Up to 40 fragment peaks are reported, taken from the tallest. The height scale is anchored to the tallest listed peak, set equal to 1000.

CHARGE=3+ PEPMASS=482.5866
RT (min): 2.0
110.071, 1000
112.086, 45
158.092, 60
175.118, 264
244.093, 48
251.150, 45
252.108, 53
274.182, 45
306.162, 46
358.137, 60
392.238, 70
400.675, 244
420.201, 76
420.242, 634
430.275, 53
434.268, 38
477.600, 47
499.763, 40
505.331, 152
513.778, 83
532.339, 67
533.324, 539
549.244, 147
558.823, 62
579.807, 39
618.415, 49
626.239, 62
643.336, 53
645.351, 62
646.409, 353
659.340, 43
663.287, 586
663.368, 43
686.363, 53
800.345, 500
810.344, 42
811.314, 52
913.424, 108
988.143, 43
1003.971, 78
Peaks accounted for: y1 at 175.118; y2 at 306.162; y3 at 420.201; y4 at 549.244; y5 at 663.287; y6 at 800.345; y6^2 at 400.675; y7 at 913.424; b1 at 420.242; b2 at 533.324; b3 at 646.409; b4^2 at 392.238; b6^2 at 513.778; y1-17 at 158.092; a2 at 505.331; a3 at 618.415; int(NE) at 244.093; int(IH) at 251.150; int(HN) at 252.108; int(NEN) at 358.137; immonium H at 110.071; immonium R-17 at 112.086
Peptide: [TMTpro]-DIIHNENMR [0.99]
Monoisotopic mass: 1444.7417 Da
Precursor mass error: -2.6 ppm
Share of listed intensity explained: 85%
Termini: one end was not made by the enzyme
Order not fixed by the main ion series: none

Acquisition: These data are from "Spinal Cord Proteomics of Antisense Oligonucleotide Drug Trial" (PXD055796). The sample was obtained from Homo sapiens. Experimental condition: run type: fraction series; material: spinal cord tissue; extract: high-pH reversed-phase peptide fraction; fraction: 54. Cleaved with trypsin. Instrument used: Orbitrap Astral. Fragmentation used: HCD.